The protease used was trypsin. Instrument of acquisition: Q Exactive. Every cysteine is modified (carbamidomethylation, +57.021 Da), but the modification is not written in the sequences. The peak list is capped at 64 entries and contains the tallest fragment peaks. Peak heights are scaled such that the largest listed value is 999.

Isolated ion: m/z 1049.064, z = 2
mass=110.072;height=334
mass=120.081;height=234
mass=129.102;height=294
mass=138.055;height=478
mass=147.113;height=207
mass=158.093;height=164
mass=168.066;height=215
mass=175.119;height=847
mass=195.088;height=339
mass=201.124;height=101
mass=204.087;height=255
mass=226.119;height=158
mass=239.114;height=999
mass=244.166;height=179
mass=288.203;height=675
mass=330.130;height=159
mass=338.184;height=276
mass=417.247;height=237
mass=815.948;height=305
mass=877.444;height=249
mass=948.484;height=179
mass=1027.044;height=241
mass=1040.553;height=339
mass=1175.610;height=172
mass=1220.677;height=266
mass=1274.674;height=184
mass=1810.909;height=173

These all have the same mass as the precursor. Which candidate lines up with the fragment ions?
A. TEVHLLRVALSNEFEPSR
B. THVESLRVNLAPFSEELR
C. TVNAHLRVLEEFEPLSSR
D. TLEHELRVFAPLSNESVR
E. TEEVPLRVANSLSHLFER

B
Matches (b and y ions) = 2 for A, 11 for B, 2 for C, 1 for D and 1 for E.

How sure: 99%
Peak identities: {"imm(H)": 110.072, "imm(F)": 120.081, "y1-NH3": 158.093, "y1": 175.119, "SL internal": 201.124, "b2": 239.114, "y2": 288.203, "b3": 338.184, "y3": 417.247, "y14(2+)": 815.948, "y7": 877.444, "y8": 948.484, "prec-NH3(2+)": 1040.553, "y10": 1175.610, "b11": 1220.677, "y11": 1274.674}